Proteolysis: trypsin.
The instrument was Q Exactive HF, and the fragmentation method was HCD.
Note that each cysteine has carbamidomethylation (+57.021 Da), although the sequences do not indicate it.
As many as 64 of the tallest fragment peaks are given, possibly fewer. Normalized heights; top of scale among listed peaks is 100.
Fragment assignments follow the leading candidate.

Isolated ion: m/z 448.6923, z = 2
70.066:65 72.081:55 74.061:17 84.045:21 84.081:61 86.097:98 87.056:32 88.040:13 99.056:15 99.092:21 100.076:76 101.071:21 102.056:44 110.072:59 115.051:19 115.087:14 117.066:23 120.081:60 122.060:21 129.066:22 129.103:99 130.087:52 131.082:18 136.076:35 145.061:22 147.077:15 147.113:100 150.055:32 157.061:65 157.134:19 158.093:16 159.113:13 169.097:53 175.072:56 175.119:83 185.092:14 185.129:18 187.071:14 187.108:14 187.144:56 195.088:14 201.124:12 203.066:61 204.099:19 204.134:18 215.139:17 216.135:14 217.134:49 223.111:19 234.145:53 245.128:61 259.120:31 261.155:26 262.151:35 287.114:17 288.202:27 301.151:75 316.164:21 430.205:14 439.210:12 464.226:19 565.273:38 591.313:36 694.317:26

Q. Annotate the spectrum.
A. 175.12 (y1 +R), 262.15 (y2 +S), 464.23 (y3 +W[+15.9949]), 565.27 (y4 +T), 694.32 (y5 +E), 203.07 (b2 +SD), 158.09 (y1-NH3), 245.13 (y2-NH3), 175.07 (a2), 74.06 (immonium T), 84.05 (immonium E-H2O), 88.04 (immonium D), 102.06 (immonium E)

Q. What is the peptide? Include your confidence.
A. SDETW[+15.9949]SR, 0.90

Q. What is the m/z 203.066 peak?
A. It is b2 at m/z 203.066: the first 2 residues (SD), charge 1+.

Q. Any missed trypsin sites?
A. No.

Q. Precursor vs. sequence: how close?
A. Against the calculated m/z of 448.6909, the error is +3.2 ppm.